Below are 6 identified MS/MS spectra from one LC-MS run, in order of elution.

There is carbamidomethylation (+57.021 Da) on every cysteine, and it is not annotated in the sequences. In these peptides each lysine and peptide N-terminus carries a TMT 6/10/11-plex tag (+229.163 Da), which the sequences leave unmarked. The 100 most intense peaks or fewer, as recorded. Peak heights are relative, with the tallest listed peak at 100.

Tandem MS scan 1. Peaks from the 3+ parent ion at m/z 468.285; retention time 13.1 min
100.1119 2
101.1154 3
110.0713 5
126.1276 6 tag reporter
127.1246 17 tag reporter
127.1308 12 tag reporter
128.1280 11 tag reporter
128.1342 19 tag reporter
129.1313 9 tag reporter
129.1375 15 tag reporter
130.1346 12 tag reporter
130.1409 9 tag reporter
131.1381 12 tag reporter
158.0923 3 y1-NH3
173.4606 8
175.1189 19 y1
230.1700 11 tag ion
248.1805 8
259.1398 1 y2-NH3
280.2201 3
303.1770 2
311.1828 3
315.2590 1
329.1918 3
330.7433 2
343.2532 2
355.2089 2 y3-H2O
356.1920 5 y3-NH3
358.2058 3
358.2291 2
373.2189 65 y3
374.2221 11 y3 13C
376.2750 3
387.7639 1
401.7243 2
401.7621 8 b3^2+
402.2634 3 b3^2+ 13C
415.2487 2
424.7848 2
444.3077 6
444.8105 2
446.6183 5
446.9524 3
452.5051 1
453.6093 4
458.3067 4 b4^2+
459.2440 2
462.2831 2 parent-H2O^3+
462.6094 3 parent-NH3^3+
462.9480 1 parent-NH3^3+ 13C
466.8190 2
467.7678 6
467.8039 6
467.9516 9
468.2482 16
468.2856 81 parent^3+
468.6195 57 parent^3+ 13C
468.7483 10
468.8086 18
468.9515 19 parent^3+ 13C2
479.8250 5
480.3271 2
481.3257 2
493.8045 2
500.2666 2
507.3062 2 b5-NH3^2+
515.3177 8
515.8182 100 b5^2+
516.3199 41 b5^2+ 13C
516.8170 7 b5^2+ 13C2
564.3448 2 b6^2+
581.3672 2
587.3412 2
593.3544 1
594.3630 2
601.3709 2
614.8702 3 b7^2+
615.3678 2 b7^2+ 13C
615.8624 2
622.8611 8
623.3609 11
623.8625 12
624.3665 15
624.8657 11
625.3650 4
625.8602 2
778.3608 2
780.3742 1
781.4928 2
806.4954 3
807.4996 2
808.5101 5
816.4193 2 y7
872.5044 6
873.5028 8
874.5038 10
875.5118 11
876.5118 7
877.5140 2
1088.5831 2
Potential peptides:
* KTNIDPTR, probability 0.99
Chemical formula: C55[13C]8H109N15[15N]2O18; Calculated monoisotopic mass: 1401.8346 Da; Intensity explained: 66%; Bond coverage: 6 of 7; Observed mass: 1401.833 Da

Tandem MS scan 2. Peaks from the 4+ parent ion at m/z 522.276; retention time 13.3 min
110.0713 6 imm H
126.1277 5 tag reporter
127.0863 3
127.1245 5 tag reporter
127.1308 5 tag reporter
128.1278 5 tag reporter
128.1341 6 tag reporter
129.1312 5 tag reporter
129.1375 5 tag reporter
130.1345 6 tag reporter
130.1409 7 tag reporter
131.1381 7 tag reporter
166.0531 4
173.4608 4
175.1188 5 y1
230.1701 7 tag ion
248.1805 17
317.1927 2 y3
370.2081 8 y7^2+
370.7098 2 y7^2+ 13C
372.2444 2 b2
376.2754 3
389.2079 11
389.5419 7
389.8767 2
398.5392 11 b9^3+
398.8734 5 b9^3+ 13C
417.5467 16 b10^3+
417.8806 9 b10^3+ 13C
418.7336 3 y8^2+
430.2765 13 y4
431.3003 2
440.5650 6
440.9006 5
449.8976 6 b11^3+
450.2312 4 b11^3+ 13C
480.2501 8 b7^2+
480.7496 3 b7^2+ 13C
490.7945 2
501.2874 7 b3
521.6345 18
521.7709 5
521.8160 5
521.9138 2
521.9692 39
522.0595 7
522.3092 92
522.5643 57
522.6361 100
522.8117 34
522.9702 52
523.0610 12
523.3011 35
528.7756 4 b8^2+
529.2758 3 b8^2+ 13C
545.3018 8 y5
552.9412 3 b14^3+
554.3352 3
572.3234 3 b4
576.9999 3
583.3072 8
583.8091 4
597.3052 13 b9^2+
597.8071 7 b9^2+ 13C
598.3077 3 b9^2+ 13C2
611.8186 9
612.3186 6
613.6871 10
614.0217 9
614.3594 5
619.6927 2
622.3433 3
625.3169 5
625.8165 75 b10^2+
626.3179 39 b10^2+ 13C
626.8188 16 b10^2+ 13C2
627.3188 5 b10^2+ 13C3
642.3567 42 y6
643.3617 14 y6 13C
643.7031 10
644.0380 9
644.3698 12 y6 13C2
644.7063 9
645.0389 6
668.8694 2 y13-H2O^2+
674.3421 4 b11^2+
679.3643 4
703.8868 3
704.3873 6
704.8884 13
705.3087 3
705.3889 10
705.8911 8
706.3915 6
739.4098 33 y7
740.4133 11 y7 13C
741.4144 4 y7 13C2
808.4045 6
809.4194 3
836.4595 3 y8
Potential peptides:
* AAEACARPHGPPPDLAAR, probability 0.99
Chemical formula: C86[13C]4H145N28[15N]O26S; Calculated monoisotopic mass: 2085.0741 Da; Intensity explained: 41%; Bond coverage: 13 of 17; Observed mass: 2085.075 Da

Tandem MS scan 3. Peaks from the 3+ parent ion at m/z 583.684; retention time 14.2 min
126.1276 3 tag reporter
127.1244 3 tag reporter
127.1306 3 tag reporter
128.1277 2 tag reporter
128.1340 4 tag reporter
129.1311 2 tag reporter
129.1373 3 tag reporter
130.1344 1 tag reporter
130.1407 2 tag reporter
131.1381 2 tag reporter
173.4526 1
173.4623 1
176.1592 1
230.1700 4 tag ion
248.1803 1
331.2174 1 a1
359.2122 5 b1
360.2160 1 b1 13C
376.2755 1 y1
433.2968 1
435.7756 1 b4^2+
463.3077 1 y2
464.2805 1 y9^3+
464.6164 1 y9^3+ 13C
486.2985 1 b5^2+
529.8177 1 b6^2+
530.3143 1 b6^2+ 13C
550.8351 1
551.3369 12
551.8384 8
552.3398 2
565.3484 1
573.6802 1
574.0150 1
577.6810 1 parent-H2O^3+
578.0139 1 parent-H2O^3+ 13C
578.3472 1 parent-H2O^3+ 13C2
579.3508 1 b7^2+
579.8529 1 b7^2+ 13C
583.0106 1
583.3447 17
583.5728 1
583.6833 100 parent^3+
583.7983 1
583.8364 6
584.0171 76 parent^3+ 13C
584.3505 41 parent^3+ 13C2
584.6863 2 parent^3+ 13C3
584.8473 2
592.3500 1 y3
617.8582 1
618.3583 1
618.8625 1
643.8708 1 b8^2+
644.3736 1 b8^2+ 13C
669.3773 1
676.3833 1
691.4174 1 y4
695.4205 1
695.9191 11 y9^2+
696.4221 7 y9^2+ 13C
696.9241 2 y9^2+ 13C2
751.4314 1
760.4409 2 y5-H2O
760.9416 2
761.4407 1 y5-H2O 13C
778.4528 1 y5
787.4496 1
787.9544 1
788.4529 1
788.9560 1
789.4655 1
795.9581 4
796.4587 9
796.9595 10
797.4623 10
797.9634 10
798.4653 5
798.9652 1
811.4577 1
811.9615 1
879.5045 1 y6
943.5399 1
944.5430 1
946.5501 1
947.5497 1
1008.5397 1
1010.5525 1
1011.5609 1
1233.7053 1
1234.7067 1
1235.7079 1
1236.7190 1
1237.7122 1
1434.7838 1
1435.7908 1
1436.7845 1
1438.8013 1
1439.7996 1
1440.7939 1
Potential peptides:
* EPGKTSVESK, probability 0.99
Chemical formula: C68[13C]12H136N15[15N]3O24; Calculated monoisotopic mass: 1748.0288 Da; Intensity explained: 71%; Bond coverage: 7 of 9; Observed mass: 1748.030 Da

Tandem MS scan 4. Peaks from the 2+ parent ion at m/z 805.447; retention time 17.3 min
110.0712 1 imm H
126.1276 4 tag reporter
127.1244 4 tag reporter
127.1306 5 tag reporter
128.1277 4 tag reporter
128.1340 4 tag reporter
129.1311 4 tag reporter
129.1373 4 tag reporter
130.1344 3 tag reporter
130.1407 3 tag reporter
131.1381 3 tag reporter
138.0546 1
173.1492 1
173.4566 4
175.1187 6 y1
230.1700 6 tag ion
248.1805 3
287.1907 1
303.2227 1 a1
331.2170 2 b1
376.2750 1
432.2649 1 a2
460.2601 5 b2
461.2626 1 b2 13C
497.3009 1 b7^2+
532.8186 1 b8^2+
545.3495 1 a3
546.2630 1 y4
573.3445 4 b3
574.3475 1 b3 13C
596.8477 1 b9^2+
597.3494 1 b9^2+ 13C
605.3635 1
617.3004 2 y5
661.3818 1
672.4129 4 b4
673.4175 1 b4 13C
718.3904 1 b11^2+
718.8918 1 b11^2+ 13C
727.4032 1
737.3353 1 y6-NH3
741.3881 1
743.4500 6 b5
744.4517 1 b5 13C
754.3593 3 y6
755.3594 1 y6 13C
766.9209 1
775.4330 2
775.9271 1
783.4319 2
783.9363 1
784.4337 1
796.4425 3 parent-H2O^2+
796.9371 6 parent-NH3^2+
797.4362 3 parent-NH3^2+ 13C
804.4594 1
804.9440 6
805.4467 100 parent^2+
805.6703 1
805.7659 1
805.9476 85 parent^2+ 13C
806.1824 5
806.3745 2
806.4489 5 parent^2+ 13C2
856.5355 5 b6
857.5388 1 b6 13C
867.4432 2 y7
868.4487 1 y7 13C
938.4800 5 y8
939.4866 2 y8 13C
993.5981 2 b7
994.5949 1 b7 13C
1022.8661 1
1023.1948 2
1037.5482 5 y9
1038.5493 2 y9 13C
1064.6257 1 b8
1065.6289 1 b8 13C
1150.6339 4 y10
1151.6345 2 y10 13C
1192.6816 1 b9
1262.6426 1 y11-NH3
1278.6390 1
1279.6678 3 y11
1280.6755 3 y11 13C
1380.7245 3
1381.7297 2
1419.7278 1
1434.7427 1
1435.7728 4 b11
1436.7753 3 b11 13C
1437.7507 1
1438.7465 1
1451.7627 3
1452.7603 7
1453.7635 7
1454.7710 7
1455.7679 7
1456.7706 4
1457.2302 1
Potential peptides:
* TEIVALHAQQDR, probability 0.99
Chemical formula: C66[13C]4H117N20[15N]O22; Calculated monoisotopic mass: 1608.8787 Da; Intensity explained: 80%; Bond coverage: 10 of 11; Observed mass: 1608.879 Da

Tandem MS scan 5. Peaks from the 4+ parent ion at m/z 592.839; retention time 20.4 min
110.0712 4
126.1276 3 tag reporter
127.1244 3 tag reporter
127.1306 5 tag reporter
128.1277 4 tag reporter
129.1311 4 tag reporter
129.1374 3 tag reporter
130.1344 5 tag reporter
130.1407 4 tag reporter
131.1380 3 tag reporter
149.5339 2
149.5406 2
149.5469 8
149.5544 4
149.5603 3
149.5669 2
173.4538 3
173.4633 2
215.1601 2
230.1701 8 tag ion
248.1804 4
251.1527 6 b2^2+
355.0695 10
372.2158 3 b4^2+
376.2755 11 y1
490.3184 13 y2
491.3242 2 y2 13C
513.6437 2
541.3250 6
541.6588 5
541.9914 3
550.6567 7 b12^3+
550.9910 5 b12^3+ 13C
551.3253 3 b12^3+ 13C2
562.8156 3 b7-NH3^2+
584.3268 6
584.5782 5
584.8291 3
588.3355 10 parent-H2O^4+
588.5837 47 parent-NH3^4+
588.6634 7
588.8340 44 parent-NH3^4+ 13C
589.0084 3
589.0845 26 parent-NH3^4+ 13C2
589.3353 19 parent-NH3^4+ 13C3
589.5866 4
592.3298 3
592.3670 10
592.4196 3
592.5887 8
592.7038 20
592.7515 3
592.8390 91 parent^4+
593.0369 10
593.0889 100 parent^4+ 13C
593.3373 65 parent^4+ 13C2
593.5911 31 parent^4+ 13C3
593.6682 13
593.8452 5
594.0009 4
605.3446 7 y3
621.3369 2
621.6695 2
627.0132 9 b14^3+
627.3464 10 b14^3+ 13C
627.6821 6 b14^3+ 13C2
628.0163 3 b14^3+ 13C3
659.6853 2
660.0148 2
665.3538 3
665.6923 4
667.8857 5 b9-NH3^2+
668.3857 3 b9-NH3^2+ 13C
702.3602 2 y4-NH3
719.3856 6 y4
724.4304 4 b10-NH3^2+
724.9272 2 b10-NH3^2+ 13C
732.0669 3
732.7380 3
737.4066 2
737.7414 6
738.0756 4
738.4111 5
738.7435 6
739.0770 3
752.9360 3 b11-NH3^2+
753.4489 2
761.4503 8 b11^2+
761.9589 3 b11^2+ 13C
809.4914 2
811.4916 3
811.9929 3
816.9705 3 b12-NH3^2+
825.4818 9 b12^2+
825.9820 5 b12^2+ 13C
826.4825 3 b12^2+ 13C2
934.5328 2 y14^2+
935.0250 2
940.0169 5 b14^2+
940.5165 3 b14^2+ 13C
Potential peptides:
* RDLEIERPILGQNDNK, probability 0.99
Chemical formula: C96[13C]8H176N28[15N]2O32; Calculated monoisotopic mass: 2367.3276 Da; Intensity explained: 73%; Bond coverage: 7 of 15; Observed mass: 2367.327 Da

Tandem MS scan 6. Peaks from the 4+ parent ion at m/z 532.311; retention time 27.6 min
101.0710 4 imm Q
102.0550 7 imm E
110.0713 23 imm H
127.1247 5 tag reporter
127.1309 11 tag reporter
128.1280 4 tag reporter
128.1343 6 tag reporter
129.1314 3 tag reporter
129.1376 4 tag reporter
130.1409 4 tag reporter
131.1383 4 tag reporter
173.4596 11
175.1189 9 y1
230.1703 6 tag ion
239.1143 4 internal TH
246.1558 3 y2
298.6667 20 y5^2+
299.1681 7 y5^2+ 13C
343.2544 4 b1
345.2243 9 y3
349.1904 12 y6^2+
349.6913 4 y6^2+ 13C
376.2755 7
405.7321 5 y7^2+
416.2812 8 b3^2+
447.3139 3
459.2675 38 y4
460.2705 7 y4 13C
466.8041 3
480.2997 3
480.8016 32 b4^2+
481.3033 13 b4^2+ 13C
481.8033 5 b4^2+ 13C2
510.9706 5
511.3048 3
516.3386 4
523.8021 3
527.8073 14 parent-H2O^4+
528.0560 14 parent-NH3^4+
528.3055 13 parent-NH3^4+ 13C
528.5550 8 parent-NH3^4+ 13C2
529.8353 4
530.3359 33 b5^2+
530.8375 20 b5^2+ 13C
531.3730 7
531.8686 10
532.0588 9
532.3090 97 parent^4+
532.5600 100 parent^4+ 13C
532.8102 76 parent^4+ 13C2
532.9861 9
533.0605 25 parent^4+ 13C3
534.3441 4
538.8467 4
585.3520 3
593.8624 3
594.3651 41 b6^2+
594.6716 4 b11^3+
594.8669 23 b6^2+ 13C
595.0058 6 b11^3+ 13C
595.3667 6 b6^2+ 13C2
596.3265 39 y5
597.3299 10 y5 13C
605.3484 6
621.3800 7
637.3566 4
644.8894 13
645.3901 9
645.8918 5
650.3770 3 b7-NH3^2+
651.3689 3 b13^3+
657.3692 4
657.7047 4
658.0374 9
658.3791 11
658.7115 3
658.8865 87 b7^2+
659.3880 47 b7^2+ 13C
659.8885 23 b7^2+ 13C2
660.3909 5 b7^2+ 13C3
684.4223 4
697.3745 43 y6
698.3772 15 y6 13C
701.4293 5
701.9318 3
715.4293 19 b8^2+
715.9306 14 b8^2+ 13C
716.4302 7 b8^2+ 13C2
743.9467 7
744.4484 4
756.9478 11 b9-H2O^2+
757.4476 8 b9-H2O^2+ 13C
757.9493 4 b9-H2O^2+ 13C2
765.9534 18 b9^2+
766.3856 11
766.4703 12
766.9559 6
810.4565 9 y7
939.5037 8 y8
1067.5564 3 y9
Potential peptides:
* LMKEVQEITHNVAR, probability 0.99
Chemical formula: C87[13C]8H162N24[15N]2O26S; Calculated monoisotopic mass: 2125.2083 Da; Intensity explained: 83%; Bond coverage: 12 of 13; Observed mass: 2125.215 Da

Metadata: The sample was obtained from Homo sapiens. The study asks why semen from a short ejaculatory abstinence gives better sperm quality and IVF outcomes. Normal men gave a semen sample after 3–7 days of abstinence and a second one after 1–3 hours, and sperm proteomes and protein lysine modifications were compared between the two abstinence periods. Proteolysis was carried out with trypsin. Instrument: Orbitrap Fusion, HCD.